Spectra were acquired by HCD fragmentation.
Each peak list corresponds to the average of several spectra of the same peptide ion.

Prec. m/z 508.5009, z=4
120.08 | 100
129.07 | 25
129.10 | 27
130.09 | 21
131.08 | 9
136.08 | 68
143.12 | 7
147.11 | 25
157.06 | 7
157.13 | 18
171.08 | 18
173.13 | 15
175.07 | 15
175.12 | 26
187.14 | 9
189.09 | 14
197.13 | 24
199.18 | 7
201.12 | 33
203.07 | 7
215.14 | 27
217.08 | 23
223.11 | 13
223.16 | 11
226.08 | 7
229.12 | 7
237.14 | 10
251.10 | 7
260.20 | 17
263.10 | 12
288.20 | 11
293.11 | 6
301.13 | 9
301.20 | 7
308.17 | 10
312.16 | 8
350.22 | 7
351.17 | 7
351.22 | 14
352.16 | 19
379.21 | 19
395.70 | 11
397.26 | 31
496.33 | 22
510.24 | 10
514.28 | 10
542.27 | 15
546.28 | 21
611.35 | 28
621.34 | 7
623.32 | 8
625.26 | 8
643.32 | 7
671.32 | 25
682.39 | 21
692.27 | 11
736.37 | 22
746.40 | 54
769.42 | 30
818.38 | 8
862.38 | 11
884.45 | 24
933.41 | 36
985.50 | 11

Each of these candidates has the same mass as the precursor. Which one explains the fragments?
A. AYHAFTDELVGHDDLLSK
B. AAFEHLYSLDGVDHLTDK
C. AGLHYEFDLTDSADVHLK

AGLHYEFDLTDSADVHLK, option C. Matched b and y ions per candidate: 3 for A, 2 for B and 15 for C.

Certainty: very high
Fragment matches: immonium F (120.08), b2 (129.07), y1-H2O (129.10), y1-NH3 (130.09), immonium Y (136.08), y1 (147.11), internal-DS-CO (175.07), internal-LT-CO (187.14), internal-TD-CO (189.09), internal-LT-H2O (197.13), internal-DL-CO (201.12), internal-DS (203.07), internal-LT (215.14), internal-TD (217.08), internal-DL (229.12), internal-VH (237.14), y2 (260.20), internal-FD (263.10), internal-YE (293.11), internal-HY (301.13), internal-GLH (308.17), internal-VHL (350.22), a4 (351.22), internal-DVH (352.16), b4 (379.21), y3 (397.26), y4 (496.33), a5 (514.28), b5 (542.27), y5 (611.35), a6 (643.32), b6 (671.32), y6 (682.39), y7 (769.42), b7 (818.38), y8 (884.45), b8 (933.41), y9 (985.50)